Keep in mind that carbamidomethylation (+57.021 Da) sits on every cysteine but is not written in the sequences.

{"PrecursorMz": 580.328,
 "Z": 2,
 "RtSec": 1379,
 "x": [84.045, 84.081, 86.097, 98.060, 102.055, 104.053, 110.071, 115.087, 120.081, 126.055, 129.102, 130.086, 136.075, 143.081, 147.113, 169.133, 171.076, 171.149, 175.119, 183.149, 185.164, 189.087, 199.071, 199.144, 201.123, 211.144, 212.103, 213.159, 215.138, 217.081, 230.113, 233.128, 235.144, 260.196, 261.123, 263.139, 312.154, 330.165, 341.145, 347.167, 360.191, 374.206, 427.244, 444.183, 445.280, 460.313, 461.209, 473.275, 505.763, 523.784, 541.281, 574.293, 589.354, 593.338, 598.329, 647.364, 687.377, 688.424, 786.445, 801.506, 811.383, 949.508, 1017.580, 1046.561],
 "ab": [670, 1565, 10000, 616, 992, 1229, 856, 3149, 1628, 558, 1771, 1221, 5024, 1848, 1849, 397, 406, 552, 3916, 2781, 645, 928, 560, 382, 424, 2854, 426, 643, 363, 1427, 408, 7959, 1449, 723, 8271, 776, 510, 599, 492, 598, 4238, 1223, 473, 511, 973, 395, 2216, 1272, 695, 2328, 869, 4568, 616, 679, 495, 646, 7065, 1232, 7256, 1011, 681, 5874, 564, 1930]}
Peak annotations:
147.113 → y(1)
260.196 → y(2)
460.313 → y(4)
589.354 → y(5)
688.424 → y(6)
801.506 → y(7)
1017.580 → y(9)
143.081 → b(2)
230.113 → b(3)
129.102 → y(1)-H2O
130.086 → y(1)-NH3
212.103 → b(3)-H2O
341.145 → b(4)-H2O
115.087 → a(2)
312.154 → int. SEI-H2O
330.165 → int. SEI
84.045 → imm(E-H2O)
84.081 → imm(K-NH3)
86.097 → imm(L/I)
102.055 → imm(E)
Proposed sequence: AASEIVETVLK
Chance of being right: 0.90
Modified residues: none
Elemental formula: C51H90N12O18
Calculated mass: 1158.6496 Da
Intensity explained: 25%
Bonds covered: 8 of 10
From protein: Single cache domain-containing protein (Cthe_3062, A3DJX9)
Taxon: Acetivibrio thermocellus
Measured neutral mass: 1158.641 Da

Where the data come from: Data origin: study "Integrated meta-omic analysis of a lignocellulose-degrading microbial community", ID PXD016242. Sample conditions: organism: SEM1b microbial consortium (Ruminiclostridium thermocellum, Coprothermobacter proteolyticus, Methanothermobacter thermautotrophicus and others); material: cells from culture; medium: spruce cellulose medium; time: 18 h. Digestion of the proteins employed trypsin. Spectra from Q Exactive, fragmentation method HCD.